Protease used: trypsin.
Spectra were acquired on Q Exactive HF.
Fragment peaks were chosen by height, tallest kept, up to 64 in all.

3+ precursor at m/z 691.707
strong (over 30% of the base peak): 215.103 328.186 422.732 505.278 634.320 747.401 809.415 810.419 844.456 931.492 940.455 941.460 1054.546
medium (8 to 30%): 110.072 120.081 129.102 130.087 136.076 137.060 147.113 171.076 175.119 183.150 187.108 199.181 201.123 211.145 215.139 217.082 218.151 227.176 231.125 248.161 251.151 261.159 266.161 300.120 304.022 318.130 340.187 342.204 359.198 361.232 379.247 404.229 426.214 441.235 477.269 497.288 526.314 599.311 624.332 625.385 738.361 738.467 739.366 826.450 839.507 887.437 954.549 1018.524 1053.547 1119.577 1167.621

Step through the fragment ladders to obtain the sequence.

For precursor m/z 691.707 and charge 3+: neutral mass 2072.099 Da.

Series: y; read from: C-terminus; start: water plus a proton (19.018):
y1 147.113: +128.095 = K
y2 218.151: +71.038 = A
y3 404.229: +186.078 = W
y4 505.278: +101.049 = T
y5 634.320: +129.042 = E
y6 747.401: +113.081 = L/I
y7 844.456: +97.055 = P
y8 931.492: +87.036 = S
y9 1018.524: +87.032 = S
y10 1119.577: +101.053 = T
Beyond the last y ion, up to the whole peptide (MH+): 953.53 = a stretch that the mass alone does not identify

Reading the b ions from the N-terminus, with a proton (1.007) as the start:
b2 266.161: +265.154 = maybe H + K; order not shown
b3 379.247: +113.086 = L/I
b4 526.314: +147.067 = F
b5 625.385: +99.071 = V
b6 738.467: +113.082 = L/I
b7 839.507: +101.040 = T
b8 954.549: +115.042 = D

Combined: <265.154>LFVLTDTSSPLETWAK. These steps give only the mass of each gap. L = Leu or Ile.

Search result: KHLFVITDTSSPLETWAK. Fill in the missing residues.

KH accounts for the 265.154 gap (calc. 265.154).
Total: 2072.094 Da calculated, 2072.099 Da from the precursor.

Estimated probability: 99%
Fragment assignments: 147.113 is y1; 218.151 is y2; 404.229 is y3; 505.278 is y4; 634.320 is y5; 747.401 is y6; 844.456 is y7; 422.732 is y7++; 931.492 is y8; 1018.524 is y9; 1119.577 is y10; 266.161 is b2; 379.247 is b3; 526.314 is b4; 625.385 is b5; 738.467 is b6; 839.507 is b7; 954.549 is b8; 129.102 is y1-H2O; 130.087 is y1-NH3; 201.123 is y2-NH3; 826.450 is y7-H2O; 361.232 is b3-H2O; 183.150 is internal-PL-CO; 211.145 is internal-PL; 215.139 is internal-IT; 217.082 is internal-TD; 251.151 is internal-HL; 261.159 is internal-LF; 300.120 is internal-TDT-H2O; 318.130 is internal-TDT; 340.187 is internal-PLE; 441.235 is internal-PLET; 497.288 is internal-HLFV; 110.072 is Imm-H; 120.081 is Imm-F
Probable second peptide in the scan: VDIIMANFTQTK/2 at m/z 690.86, with 215.103 is b2; 248.161 is y2; 328.186 is b3; 477.269 is y4; 624.332 is y5; 809.415 is y7; 940.455 is y8; 1053.547 is y9